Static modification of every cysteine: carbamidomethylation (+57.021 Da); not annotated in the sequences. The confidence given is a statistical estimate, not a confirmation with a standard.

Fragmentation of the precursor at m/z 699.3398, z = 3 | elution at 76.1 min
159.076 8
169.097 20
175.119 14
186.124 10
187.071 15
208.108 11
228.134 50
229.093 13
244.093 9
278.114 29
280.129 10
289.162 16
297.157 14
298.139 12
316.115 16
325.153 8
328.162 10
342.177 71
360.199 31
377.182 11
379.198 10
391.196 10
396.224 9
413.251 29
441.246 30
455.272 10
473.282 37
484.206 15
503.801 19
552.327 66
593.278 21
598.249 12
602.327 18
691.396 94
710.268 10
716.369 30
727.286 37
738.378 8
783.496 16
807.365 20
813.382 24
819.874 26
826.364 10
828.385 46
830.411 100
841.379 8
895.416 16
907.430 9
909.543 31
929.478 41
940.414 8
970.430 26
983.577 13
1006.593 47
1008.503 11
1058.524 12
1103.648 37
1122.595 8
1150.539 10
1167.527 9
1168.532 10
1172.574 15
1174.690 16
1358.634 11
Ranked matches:
- INNVPAEGENEVNNELANR: firm
Modified residues: none
Molecular formula: C85H138N28O34
Calculated mass: 2094.9930 Da
Mass error: +2.2 ppm
Matched intensity: 55%
Cleavages seen: 14 of 18
Organism: Mus musculus
Observed mass: 2094.998 Da
Order taken from the database: I1-N2, P5-E7, G8-E9
Identified fragments:
830.411,y7
342.177,b3
228.134,b2
828.385,y15^2
929.478,y8
473.282,y4
360.199,y3
716.369,y6
441.246,b4
413.251,a4
819.874,y15-NH3^2
813.382,y7-NH3
169.097,internal PA
602.327,y5
316.115,internal EGE
289.162,y2
187.071,internal EG
1172.574,y10
484.206,internal PAEGE
175.119,y1
229.093,internal NN
298.139,internal PAE
598.249,internal PAEGEN
1058.524,y9
1358.634,y12
455.272,y4-H2O
280.129,internal PAE-H2O
1168.532,b11 iso1
328.162,internal NNV
1167.527,b11
244.093,internal EN
159.076,internal EG-CO
738.378,b7
325.153,b3-NH3

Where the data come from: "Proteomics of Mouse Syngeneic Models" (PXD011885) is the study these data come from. Derived from Mus musculus. Sample conditions: strain: EMT6; tumor type: breast cancer; extract: membrane-enriched fraction. Peptides were generated by digestion with trypsin. Peptides were fragmented with HCD and the spectra were recorded on Q Exactive.